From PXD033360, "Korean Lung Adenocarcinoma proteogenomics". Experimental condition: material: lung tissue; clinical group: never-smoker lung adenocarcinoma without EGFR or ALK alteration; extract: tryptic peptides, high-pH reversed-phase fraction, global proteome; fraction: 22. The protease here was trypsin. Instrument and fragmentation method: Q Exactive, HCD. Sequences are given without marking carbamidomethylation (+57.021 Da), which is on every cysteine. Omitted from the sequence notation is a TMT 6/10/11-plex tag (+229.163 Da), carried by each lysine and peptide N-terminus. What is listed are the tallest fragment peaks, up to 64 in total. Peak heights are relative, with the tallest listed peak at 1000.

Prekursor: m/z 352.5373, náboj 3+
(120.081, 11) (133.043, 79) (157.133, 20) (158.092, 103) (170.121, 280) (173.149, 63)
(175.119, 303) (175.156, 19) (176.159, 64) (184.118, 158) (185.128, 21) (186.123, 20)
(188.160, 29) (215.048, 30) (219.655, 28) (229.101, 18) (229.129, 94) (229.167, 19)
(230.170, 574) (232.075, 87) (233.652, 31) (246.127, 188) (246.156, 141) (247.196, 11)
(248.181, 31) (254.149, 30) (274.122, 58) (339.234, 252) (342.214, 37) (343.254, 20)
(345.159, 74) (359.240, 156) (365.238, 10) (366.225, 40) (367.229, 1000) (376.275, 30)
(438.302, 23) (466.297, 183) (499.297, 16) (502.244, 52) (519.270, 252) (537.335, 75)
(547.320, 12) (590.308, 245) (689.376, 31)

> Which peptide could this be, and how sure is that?
1) HVACLAR	very strong

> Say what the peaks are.
C(cam) immonium 133.043 | internal-LA-28 157.133 | y1-17 158.092 | y1 175.119 | b1(2+) 184.118 | internal-LA 185.128 | y2-17 229.129 | intact tag 230.170 | internal-AC 232.075 | b2(2+) 233.652 | internal-CL-28 246.127 | y2 246.156 | internal-CL 274.122 | a1 339.234 | y3-17 342.214 | internal-ACL 345.159 | y3 359.240 | b1 367.229 | a2 438.302 | b2 466.297 | y4-17 502.244 | y4 519.270 | b3 537.335 | y5 590.308 | y6 689.376

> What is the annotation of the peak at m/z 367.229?
Ion b1 is the peak at m/z 367.229: the first residue (H), charge 1+.